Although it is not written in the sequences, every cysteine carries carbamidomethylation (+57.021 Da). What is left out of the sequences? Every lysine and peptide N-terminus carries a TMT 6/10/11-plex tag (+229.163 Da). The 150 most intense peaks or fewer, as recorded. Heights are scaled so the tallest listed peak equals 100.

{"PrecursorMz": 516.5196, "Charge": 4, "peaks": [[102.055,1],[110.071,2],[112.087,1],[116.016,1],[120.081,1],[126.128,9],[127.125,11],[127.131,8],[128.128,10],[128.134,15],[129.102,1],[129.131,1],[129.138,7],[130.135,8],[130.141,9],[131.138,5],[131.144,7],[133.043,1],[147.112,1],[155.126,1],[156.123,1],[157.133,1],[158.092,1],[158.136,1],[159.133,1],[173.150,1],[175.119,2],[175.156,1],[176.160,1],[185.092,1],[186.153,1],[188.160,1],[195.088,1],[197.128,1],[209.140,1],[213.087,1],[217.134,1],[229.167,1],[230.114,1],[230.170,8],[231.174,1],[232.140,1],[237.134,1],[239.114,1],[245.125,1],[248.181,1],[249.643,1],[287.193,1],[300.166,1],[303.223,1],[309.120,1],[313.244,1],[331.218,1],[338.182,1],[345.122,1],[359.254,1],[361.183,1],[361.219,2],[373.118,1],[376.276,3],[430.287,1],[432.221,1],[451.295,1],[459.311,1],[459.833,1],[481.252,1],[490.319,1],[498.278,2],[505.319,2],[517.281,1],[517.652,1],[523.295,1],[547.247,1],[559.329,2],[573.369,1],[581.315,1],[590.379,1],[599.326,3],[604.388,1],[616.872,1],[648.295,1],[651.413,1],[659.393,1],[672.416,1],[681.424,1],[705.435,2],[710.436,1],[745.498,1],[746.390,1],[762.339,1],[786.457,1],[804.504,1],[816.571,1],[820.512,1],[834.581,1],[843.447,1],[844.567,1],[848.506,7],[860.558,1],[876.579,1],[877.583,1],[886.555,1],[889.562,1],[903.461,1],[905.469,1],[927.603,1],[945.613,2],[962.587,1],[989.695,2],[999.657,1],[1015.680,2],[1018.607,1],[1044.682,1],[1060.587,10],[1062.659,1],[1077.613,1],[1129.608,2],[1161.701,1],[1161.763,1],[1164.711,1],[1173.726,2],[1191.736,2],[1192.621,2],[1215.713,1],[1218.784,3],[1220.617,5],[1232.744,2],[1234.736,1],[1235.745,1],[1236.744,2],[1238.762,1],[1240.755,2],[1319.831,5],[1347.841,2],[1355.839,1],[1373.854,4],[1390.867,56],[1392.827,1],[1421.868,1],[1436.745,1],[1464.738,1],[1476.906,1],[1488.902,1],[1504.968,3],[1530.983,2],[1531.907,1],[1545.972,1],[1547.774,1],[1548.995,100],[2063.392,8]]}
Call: CTKPDCPFTHVSR
Confidence: 90%
Lower-ranked matches: -
Formula: C83[13C]8H145N23[15N]2O25S2 | Monoisotopic mass: 2062.0494 Da | Mass error: -0.0 ppm | Share of listed intensity explained: 36% | Bonds covered: 8 of 12 | Protein match: Zinc finger CCCH domain-containing protein 14 (ZC3H14, Q6PJT7) | Precursor neutral mass: 2062.049 Da
Identified fragments: 110.07 -> immonium H; 112.09 -> immonium R-NH3; 120.08 -> immonium F; 126.13 -> tag reporter; 127.13 -> tag reporter; 127.13 -> tag reporter; 128.13 -> tag reporter; 128.13 -> tag reporter; 129.13 -> tag reporter; 129.14 -> tag reporter; 130.14 -> tag reporter; 130.14 -> tag reporter; 131.14 -> tag reporter; 131.14 -> tag reporter; 133.04 -> immonium C(cam); 158.09 -> y1-NH3+; 175.12 -> y1+; 230.17 -> whole tag; 231.17 -> whole tag iso1; 245.13 -> y2-NH3+; 249.64 -> y4++; 300.17 -> y5++; 361.22 -> y3+; 481.25 -> y4-NH3+; 498.28 -> y4+; 581.32 -> y5-H2O+; 599.33 -> y5+; 746.39 -> y6+; 820.51 -> a3+; 843.45 -> y7+; 848.51 -> b3+; 1060.59 -> b5+; 1192.62 -> a6+; 1220.62 -> b6+; 1436.75 -> a8+; 1464.74 -> b8+; 1547.77 -> b9-H2O+

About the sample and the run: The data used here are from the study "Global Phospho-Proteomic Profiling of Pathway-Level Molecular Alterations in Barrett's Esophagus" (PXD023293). organism=Homo sapiens. Experimental condition: material: esophageal biopsy; multiplexed: Barrett's esophagus, paired adjacent normal and non-Barrett's control biopsies. Enzyme: trypsin. Source instrument: Q Exactive HF-X. Fragment m/z values are singly charged equivalents where a charge could be assigned, and as recorded otherwise.